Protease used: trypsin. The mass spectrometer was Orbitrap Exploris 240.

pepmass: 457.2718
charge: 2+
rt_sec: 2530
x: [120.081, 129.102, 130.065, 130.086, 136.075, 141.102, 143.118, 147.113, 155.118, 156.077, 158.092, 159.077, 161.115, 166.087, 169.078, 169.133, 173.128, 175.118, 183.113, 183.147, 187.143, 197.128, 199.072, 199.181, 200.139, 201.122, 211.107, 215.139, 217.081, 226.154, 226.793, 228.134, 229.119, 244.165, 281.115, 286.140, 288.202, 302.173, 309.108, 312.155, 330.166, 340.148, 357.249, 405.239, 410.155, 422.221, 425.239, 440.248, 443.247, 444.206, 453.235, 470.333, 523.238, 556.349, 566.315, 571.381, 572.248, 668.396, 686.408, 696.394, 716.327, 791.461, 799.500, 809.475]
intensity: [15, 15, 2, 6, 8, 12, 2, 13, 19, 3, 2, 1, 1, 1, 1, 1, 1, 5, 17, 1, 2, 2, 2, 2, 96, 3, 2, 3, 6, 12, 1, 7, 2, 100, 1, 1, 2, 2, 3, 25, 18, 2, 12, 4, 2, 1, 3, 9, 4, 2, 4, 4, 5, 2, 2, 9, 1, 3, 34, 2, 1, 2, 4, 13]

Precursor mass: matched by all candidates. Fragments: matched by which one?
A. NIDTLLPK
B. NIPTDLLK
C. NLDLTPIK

It is A, NIDTLLPK. Compare the matched b and y ions: 8 for A, 4 for B and 6 for C.

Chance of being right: 0.99
Fragment ions: 129.102 is y1-H2O, 130.086 is y1-NH3, 147.113 is y1, 187.143 is internal-TL-CO, 197.128 is internal-TL-H2O, 199.072 is internal-DT-H2O, 200.139 is a2, 201.122 is internal-ID-CO, 211.107 is b2-NH3, 215.139 is internal-TL, 217.081 is internal-DT, 226.154 is y2-H2O, 228.134 is b2, 229.119 is internal-ID, 244.165 is y2, 312.155 is internal-IDT-H2O, 330.166 is internal-IDT, 357.249 is y3, 443.247 is internal-IDTL, 444.206 is b4, 470.333 is y4, 571.381 is y5, 668.396 is y6-H2O, 686.408 is y6